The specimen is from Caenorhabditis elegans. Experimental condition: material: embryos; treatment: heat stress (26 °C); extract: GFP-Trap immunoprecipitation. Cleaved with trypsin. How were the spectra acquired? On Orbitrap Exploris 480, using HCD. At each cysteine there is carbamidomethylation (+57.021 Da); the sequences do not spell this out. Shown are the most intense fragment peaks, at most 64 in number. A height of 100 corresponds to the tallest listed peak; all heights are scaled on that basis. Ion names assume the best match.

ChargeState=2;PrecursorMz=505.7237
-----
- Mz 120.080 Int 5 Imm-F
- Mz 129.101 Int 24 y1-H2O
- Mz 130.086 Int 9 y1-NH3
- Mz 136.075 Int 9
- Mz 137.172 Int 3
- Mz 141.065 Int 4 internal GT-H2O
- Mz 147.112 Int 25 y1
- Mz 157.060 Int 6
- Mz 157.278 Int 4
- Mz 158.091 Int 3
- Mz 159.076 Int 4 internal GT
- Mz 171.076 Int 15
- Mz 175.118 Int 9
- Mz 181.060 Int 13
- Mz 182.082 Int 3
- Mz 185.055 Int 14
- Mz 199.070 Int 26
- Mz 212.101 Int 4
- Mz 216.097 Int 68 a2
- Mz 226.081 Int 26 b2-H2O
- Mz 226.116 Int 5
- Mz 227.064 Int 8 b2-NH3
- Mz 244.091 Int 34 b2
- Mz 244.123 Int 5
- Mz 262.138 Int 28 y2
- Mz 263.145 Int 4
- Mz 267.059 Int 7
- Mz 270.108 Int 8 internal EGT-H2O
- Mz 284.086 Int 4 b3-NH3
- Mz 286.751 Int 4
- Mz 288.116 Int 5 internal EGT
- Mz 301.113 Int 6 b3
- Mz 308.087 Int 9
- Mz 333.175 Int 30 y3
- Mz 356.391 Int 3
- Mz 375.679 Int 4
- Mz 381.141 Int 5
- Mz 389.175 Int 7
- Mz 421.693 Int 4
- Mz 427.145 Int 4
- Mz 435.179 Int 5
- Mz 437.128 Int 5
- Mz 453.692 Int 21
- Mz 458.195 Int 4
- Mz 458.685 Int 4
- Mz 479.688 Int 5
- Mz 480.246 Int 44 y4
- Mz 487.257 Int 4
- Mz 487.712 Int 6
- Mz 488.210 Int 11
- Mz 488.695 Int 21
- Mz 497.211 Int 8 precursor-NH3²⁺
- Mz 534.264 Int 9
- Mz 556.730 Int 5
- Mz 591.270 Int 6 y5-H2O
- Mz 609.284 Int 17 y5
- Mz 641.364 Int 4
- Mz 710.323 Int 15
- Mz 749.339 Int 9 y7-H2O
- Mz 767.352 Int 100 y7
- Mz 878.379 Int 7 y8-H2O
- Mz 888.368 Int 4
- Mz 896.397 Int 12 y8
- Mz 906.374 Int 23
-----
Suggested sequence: NEGTEFADK
Estimated confidence: 99%
Also possible: -
Modifications: none; Molecular formula: C42H63N11O18; Monoisotopic mass: 1009.4353 Da; Precursor mass error: -2.4 ppm; Intensity explained: 61%; Backbone bonds with an ion: 8 of 8; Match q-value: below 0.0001; Source protein: Vacuolar protein sorting-associated protein 41 homolog (vps-41, Q19954); Location: 655-663; Organism: Caenorhabditis elegans; Order not shown by the fragments: none